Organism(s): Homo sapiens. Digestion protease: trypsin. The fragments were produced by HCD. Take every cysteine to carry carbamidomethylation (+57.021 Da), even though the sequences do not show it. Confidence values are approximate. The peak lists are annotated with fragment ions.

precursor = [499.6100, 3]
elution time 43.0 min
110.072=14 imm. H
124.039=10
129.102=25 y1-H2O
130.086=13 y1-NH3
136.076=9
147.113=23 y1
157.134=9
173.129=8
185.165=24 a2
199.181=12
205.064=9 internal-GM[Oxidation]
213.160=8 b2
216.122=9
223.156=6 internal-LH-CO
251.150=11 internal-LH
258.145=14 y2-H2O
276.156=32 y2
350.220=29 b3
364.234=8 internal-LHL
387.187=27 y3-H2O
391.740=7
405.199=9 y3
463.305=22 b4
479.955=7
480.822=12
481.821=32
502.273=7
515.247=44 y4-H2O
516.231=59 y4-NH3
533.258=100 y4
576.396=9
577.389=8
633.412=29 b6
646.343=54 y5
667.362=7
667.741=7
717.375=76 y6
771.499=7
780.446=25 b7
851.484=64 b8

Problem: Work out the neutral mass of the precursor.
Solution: By the relation M = (m/z − 1.00728) × 3, M is 1495.808 Da.

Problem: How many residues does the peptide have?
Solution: The peptide has 13 residues.

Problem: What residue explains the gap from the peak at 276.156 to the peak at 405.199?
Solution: Here the gap is 129.043, a match for glutamate (E) with its residue mass of 129.043.

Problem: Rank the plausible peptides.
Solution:
  VLHLIGM[Oxidation]ALQEEK	0.99

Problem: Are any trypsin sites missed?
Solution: No missed cleavages.